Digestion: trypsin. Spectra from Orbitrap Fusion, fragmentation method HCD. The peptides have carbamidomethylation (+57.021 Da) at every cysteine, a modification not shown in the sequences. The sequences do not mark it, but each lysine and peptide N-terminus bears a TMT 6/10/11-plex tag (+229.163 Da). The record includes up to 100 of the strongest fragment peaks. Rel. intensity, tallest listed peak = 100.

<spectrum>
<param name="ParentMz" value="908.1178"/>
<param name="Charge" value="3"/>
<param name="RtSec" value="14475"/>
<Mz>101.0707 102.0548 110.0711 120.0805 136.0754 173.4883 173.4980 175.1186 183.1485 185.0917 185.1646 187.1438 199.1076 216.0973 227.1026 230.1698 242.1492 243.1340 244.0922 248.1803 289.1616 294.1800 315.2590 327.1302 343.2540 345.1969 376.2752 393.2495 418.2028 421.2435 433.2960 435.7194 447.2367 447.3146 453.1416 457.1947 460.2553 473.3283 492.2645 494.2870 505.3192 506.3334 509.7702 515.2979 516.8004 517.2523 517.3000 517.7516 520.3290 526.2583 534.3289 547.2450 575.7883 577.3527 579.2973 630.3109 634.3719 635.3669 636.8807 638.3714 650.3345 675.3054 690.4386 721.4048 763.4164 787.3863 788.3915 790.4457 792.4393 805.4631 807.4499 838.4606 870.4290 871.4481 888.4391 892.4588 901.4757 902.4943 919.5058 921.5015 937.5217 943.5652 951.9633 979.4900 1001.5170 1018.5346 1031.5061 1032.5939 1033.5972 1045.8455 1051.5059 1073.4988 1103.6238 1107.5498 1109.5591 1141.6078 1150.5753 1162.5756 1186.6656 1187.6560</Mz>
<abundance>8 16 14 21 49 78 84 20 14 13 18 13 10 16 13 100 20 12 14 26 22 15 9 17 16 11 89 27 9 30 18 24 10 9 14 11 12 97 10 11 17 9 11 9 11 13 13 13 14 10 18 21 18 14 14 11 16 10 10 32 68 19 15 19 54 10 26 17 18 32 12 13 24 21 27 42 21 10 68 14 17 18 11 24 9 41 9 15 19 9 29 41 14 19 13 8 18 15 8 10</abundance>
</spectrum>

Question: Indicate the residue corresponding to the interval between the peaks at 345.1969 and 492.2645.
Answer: Gap: 147.0676 | Match: phenylalanine (F) | Residue mass: 147.0684

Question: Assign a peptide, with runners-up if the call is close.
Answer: DFSALESQLQDTQELLQEENR
Estimated confidence: 0.99

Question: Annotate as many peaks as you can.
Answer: tag ion = 230.1698; b4+ = 650.3345; b5+ = 763.4164; b6+ = 892.4588; y6+ = 788.3915; b7+ = 979.4900; y2+ = 289.1616; imm(F) = 120.0805; y4+ = 547.2450; y7+ = 901.4757; y1+ = 175.1186; y5+ = 675.3054; b8+ = 1107.5498; imm(E) = 102.0548; b3+ = 579.2973; y10++ = 630.3109; b1+ = 345.1969; b2+ = 492.2645; y3+ = 418.2028; imm(Q) = 101.0707
Probable co-eluting peptide: ISFIDNIATLQLGSPEASNSGK/3 at m/z 907.50, with y1+ = 376.2752; y2+ = 433.2960; y3+ = 520.3290; b3+ = 577.3527; y4+ = 634.3719; b4+ = 690.4386; y5+ = 721.4048; y6+ = 792.4393; b5+ = 805.4631; b6+ = 919.5058; y8+ = 1018.5346; b7+ = 1032.5939; b8+ = 1103.6238